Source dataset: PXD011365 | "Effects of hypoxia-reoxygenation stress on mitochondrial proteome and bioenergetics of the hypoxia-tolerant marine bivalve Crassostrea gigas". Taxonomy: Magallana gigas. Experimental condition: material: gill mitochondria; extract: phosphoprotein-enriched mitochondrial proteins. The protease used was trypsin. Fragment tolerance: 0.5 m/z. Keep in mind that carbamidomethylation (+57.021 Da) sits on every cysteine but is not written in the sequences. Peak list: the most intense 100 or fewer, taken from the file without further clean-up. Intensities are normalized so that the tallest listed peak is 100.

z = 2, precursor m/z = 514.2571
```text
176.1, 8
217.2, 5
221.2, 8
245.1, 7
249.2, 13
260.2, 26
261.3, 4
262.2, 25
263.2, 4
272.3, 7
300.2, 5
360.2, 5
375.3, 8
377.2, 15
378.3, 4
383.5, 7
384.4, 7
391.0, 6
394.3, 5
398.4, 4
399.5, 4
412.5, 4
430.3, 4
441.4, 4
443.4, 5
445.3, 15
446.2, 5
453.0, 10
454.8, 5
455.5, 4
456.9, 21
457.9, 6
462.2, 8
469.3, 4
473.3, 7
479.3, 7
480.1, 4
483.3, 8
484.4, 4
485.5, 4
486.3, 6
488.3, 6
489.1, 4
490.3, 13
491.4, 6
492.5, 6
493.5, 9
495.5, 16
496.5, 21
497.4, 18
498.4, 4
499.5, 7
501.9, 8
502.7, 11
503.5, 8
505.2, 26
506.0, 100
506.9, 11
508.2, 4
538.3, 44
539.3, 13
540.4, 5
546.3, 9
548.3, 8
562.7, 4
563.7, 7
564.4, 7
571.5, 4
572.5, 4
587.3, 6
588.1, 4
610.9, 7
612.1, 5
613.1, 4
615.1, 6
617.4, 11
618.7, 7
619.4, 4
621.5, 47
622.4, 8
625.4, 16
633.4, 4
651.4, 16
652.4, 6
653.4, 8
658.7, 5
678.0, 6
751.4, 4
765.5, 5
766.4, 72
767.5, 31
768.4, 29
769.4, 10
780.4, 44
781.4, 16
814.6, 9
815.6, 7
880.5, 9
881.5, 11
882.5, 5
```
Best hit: FNDIYDLK, probability 0.99
Elemental formula: C48H70N10O15
Theoretical neutral mass: 1026.5022 Da
Precursor mass error: -2.5 ppm
Neutral mass: 1026.500 Da
Order not fixed by the main ion series: none
Marked peaks: y2 = 260.2, y3 = 375.3, y4 = 538.3, y5 = 651.4, y6 = 766.4, y7 = 880.5, b2 = 262.2, b3 = 377.2, b4 = 490.3, b5 = 653.4, b7 = 881.5, b2-NH3 = 245.1, b3-NH3 = 360.2, b4-NH3 = 473.3, b6-NH3 = 751.4, a5 = 625.4, b3 M+1 = 378.3, y4 M+1 = 539.3, y5 M+1 = 652.4, y6 M+1 = 767.5, b7 M+1 = 882.5